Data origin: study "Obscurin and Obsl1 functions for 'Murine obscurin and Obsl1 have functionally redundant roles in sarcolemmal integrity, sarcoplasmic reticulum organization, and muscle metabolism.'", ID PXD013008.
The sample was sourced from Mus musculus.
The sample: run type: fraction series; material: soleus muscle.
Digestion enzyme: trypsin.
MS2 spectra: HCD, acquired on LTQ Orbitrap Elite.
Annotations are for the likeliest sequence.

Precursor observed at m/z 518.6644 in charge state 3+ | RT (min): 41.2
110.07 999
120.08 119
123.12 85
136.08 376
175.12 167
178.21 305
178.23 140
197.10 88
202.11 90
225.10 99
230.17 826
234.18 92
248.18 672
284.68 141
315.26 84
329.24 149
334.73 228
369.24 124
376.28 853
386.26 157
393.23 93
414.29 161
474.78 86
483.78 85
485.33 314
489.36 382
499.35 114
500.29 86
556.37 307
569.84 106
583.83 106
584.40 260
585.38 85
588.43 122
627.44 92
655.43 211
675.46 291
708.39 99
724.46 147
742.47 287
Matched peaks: 110.07: imm(H); 197.10: SH-CO internal; 225.10: SH internal; 230.17: intact tag; 329.24: b1; 376.28: y1; 386.26: b2; 474.78: b8-H2O 2+; 483.78: b8 2+; 489.36: y2; 499.35: b3; 556.37: b4; 588.43: y3; 655.43: b5; 675.46: y4; 724.46: b6-H2O; 742.47: b6
Hits:
#1 [+229.1629]-VGLGVSHSVLK[+229.1629] [high]
Theoretical neutral mass: 1552.9707 Da | Backbone bonds with an ion: 10 of 10 | Protein: Cytochrome b-c1 complex subunit 2, mitochondrial (Uqcrc2, Q9DB77) | Residues: 221-231 | Taxon: Mus musculus | Specificity: one end was not made by the enzyme